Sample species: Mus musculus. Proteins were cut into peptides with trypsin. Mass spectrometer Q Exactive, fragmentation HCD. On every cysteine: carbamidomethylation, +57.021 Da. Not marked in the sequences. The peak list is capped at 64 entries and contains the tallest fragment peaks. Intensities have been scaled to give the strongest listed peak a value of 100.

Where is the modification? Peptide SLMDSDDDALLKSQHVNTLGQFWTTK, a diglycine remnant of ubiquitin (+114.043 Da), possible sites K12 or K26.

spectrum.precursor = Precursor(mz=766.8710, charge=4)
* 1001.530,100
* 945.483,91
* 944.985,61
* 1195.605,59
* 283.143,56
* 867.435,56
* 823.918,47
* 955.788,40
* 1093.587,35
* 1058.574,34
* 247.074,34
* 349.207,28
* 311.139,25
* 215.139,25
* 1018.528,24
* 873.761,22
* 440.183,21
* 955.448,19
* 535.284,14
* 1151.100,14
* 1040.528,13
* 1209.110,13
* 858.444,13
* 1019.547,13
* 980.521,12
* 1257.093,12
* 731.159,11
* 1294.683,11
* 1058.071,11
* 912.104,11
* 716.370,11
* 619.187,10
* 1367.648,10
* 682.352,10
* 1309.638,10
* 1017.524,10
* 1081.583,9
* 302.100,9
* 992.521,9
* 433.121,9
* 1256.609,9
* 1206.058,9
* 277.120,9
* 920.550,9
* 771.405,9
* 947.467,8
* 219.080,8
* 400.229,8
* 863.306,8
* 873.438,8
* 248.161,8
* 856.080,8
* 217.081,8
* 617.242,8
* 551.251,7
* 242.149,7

y3 at 349.207, y14 2+ at 823.918 and y7 at 867.435 will fit K12 but will not fit K26. Result: site K12, SLMDSDDDALLK[GG]SQHVNTLGQFWTTK.

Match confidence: 99%
Peak assignments: 215.14 = int. TL, 219.08 = int. MD-CO, 247.07 = int. MD, 248.16 = y2, 302.10 = int. DDA, 349.21 = y3, 433.12 = int. DSDD, 535.28 = y4, 682.35 = y5, 716.37 = y12 2+, 771.41 = y13-H2O 2+, 823.92 = y14 2+, 867.44 = y7, 873.44 = y22 3+, 944.99 = y15 2+, 945.48 = y15 2+ 13C, 955.45 = y24 3+, 955.79 = y24 3+ 13C, 980.52 = y8, 992.52 = y16-H2O 2+, 1001.53 = y16 2+, 1058.07 = y17 2+, 1081.58 = y9, 1093.59 = y18 2+, 1151.10 = y19 2+, 1195.61 = y10, 1256.61 = b22-H2O 2+, 1257.09 = b22-NH3 2+, 1294.68 = y11, 1309.64 = y22 2+